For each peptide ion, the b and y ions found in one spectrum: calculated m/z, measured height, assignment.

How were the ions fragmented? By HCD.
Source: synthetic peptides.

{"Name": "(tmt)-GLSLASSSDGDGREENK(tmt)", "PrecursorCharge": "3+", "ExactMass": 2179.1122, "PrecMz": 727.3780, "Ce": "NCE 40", "peakList": [[287.192, 25, "b1"], [376.276, 20, "y1"], [400.276, 22, "b2"], [452.756, 1, "y5^2"], [481.267, 100, "y6^2"], [487.308, 42, "b3"], [490.319, 23, "y2"], [538.780, 1, "y7^2"], [567.291, 56, "y8^2"], [600.392, 36, "b4"], [619.361, 16, "y3"], [624.805, 3, "y9^2"], [668.321, 2, "y10^2"], [671.429, 31, "b5"], [711.837, 2, "y11^2"], [716.865, 4, "b13^2"], [748.404, 21, "y4"], [755.353, 5, "y12^2"], [758.461, 14, "b6"], [781.386, 1, "b14^2"], [790.871, 7, "y13^2"], [845.493, 7, "b7"], [845.908, 3, "b15^2"], [847.413, 4, "y14^2"], [890.929, 8, "y15^2"], [902.929, 3, "b16^2"], [932.525, 4, "b8"], [947.471, 2, "y16^2"], [961.526, 10, "y6"], [1047.552, 28, "b9"], [1104.573, 3, "b10"], [1133.575, 8, "y8"], [1219.600, 18, "b11"], [1248.602, 2, "y9"], [1276.622, 2, "b12"], [1335.634, 2, "y10"], [1422.666, 2, "y11"], [1509.698, 4, "y12"], [1580.735, 3, "y13"]]}

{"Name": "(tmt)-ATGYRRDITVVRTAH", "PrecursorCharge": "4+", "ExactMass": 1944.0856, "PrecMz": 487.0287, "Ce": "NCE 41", "peakList": [[156.077, 100, "y1"], [227.114, 8, "y2"], [292.169, 3, "y5^2"], [301.207, 14, "b1"], [312.186, 16, "b6^3"], [328.162, 8, "y3"], [341.703, 2, "y6^2"], [350.528, 95, "b7^3"], [388.223, 5, "b8^3"], [389.724, 6, "b5^2"], [392.227, 3, "y7^2"], [402.255, 7, "b2"], [421.905, 10, "b9^3"], [448.769, 3, "y8^2"], [454.928, 11, "b10^3"], [459.276, 27, "b3"], [467.775, 8, "b6^2"], [484.263, 6, "y4"], [487.951, 10, "b11^3"], [525.288, 14, "b7^2"], [539.984, 4, "b12^3"], [548.969, 1, "y14^3"], [573.667, 4, "b13^3"], [583.331, 24, "y5"], [584.333, 7, "y10^2"], [597.346, 8, "b14^3"], [622.340, 5, "b4"], [681.888, 4, "b10^2"], [682.399, 14, "y6"], [731.422, 4, "b11^2"], [778.441, 3, "b5"], [783.447, 9, "y7"], [896.531, 12, "y8"], [1011.558, 2, "y9"]]}

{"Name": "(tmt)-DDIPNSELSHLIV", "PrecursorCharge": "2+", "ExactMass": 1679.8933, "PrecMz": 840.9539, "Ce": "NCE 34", "peakList": [[345.197, 10, "b1"], [460.224, 66, "b2"], [481.313, 7, "y4"], [573.308, 100, "b3"], [669.330, 75, "b10^2"], [725.872, 52, "b11^2"], [782.414, 18, "b12^2"], [784.404, 20, "b5"], [871.436, 8, "b6"], [1000.478, 69, "b7"], [1113.562, 49, "b8"], [1200.595, 81, "b9"]]}

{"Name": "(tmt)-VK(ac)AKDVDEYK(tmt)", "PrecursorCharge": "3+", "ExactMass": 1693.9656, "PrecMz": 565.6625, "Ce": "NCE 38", "peakList": [[250.176, 5, "b2^2"], [270.173, 3, "y2^2"], [329.239, 9, "b1"], [349.742, 4, "b4^2"], [376.276, 80, "y1"], [407.255, 100, "b5^2"], [456.789, 18, "b6^2"], [499.344, 47, "b2"], [514.303, 13, "b7^2"], [539.339, 60, "y2"], [570.381, 44, "b3"], [668.382, 36, "y3"], [698.476, 9, "b4"], [783.409, 49, "y4"], [813.503, 17, "b5"], [882.477, 10, "y5"], [997.504, 7, "y6"]]}

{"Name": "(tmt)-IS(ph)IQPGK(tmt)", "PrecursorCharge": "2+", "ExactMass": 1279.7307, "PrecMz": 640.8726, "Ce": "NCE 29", "peakList": [[343.254, 33, "b1"], [376.276, 10, "y1"], [433.297, 5, "y2"], [510.253, 14, "b2"], [530.350, 100, "y3"], [623.337, 9, "b3"], [658.409, 25, "y4"], [751.395, 31, "b4"], [771.493, 22, "y5"], [938.491, 6, "y6"]]}

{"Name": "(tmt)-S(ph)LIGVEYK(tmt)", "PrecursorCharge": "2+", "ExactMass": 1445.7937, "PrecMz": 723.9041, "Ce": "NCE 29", "peakList": [[376.276, 67, "y1"], [397.169, 55, "b1"], [510.253, 8, "b2"], [539.339, 54, "y2"], [623.337, 54, "b3"], [668.382, 49, "y3"], [680.358, 19, "b4"], [767.450, 16, "y4"], [779.427, 20, "b5"], [824.472, 100, "y5"], [908.469, 12, "b6"], [937.556, 38, "y6"], [1050.640, 32, "y7"], [1071.532, 6, "b7"]]}

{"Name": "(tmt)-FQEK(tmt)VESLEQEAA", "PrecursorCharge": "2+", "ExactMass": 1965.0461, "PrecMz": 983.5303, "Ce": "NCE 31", "peakList": [[161.092, 2, "y2"], [290.135, 1, "y3"], [377.239, 7, "b1"], [418.193, 3, "y4"], [505.297, 4, "b2"], [610.358, 21, "b6^2"], [634.340, 5, "b3"], [653.874, 17, "b7^2"], [710.416, 19, "b8^2"], [774.937, 53, "b9^2"], [838.967, 58, "b10^2"], [903.488, 100, "b11^2"], [939.006, 55, "b12^2"], [991.598, 4, "b4"], [1090.666, 3, "b5"], [1219.709, 5, "b6"], [1306.741, 3, "b7"], [1332.721, 2, "y10"], [1419.825, 3, "b8"], [1548.867, 4, "b9"]]}